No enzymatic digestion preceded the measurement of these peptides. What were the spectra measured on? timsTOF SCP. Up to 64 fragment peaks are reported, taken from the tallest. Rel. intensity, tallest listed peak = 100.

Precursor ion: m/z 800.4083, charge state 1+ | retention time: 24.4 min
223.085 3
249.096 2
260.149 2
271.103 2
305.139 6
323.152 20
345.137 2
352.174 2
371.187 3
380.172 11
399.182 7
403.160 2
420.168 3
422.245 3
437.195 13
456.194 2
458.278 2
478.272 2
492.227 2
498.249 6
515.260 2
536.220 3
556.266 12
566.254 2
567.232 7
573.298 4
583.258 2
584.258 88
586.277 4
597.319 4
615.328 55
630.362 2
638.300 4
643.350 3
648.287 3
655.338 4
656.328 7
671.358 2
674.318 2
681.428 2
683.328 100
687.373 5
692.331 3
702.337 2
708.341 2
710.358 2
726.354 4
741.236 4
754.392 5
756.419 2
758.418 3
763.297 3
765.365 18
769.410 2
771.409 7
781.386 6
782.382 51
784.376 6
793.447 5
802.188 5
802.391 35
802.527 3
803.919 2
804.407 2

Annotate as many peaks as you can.
323.15 b3, 352.17 a4, 380.17 b4, 399.18 int(HGGF), 420.17 b5-NH3, 437.20 b5, 478.27 y5, 556.27 a6, 566.25 b6-H2O, 567.23 b6-NH3, 584.26 b6, 615.33 y6, 655.34 a7, 683.33 b7, 726.35 y7-NH3, 782.38 parent-H2O

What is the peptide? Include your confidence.
GQHGGFVV, 99%

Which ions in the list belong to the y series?
y5 and y6.

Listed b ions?
b3, b4, b5, b6 and b7.

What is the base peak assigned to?
The ion b7 accounts for m/z 683.328: the first 7 residues (GQHGGFV), charge 1+.

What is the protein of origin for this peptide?
SWI/SNF-related matrix-associated actin-dependent regulator of chromatin subfamily E member 1-related (HMG20B, Q9P0W2), residues 21 to 28.